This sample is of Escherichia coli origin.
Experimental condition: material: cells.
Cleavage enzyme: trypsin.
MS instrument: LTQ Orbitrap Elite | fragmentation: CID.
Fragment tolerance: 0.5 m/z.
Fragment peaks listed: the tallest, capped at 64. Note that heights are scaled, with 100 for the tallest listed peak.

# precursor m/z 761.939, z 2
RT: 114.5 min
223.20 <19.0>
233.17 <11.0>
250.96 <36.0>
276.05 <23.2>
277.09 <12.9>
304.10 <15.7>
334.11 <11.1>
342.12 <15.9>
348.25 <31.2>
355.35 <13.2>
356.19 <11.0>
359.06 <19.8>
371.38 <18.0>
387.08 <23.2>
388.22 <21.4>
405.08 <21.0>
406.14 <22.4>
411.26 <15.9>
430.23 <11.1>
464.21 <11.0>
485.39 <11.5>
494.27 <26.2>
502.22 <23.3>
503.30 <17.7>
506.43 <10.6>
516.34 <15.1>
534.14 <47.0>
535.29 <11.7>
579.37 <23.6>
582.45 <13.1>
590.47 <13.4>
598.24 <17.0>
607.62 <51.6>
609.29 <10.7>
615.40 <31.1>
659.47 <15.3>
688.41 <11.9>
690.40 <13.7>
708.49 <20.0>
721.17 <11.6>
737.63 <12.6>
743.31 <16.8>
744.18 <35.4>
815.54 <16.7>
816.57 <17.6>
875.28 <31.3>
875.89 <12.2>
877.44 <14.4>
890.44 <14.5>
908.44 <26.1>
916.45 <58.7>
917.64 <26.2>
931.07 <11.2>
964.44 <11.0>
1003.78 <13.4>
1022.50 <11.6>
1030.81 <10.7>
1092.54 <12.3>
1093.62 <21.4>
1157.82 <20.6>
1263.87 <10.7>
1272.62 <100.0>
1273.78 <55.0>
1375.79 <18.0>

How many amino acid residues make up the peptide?
Number of residues: 13.

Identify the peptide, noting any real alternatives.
{"HIDQITTVLNQLK": "99%"}

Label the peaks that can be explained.
502.22	y4
615.40	y5
815.54	y7
916.45	y8
1157.82	y10
1272.62	y11
250.96	b2
494.27	b4
708.49	b6
908.44	b8
598.24	y5-NH3
233.17	b2-H2O
348.25	b3-H2O
690.40	b6-H2O
890.44	b8-H2O
223.20	a2
579.37	a5 or y10 2+
917.64	y8 isotope
1273.78	y11 isotope

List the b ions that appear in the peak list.
b2, b4, b6 and b8.

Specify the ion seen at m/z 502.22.
It is y4 at m/z 502.22: the last 4 residues (NQLK), charge 1+.

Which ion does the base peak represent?
m/z 1272.62 is labelled y11, which refers to the last 11 residues (DQITTVLNQLK), charge 1+.